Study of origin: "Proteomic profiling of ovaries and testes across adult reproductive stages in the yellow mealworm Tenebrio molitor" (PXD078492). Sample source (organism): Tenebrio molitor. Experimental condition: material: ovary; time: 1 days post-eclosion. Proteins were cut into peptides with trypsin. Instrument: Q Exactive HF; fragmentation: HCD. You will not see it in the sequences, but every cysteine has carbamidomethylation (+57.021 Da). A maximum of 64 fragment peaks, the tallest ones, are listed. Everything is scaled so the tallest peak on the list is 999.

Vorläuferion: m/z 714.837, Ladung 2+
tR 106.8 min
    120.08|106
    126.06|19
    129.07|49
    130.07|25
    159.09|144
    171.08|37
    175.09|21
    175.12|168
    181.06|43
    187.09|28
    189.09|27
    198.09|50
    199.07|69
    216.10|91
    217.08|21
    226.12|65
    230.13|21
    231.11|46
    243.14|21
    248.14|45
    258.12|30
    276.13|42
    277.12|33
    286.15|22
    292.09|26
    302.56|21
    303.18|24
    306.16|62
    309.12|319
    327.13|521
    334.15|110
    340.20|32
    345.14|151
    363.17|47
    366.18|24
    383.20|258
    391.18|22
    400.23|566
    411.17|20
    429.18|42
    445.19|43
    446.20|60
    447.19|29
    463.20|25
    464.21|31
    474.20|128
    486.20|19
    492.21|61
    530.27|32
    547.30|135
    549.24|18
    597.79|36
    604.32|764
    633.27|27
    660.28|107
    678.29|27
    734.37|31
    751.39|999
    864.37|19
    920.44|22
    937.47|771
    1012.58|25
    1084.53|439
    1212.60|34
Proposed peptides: {"ESQFWFGFPQR": 0.99}
Chemical formula: C69H89N17O17
Theoretical neutral mass: 1427.6622 Da
Explained intensity: 85%
Cleavages seen: 9 of 10
Observed mass: 1427.659 Da
Order taken from the database: E1-S2
Peak assignments: 120.08 imm F, 159.09 imm W, 175.12 y(1), 189.09 a(2), 198.09 internal SQ-H2O, 199.07 b(2)-H2O, 216.10 internal SQ, 217.08 b(2), 226.12 internal PQ, 248.14 internal QF-CO, 276.13 internal QF, 286.15 y(2)-NH3, 303.18 y(2), 306.16 internal FW-CO, 327.13 b(3)-H2O, 334.15 internal FW, 345.14 b(3), 363.17 internal SQF, 383.20 y(3)-NH3, 391.18 internal WFG, 400.23 y(3), 464.21 a(4), 474.20 b(4)-H2O, 492.21 b(4), 530.27 y(4)-NH3, 547.30 y(4), 549.24 internal SQFW, 604.32 y(5), 660.28 b(5)-H2O, 678.29 b(5), 734.37 y(6)-NH3, 751.39 y(6), 864.37 b(7)-H2O, 920.44 y(7)-NH3, 937.47 y(7), 1084.53 y(8), 1212.60 y(9)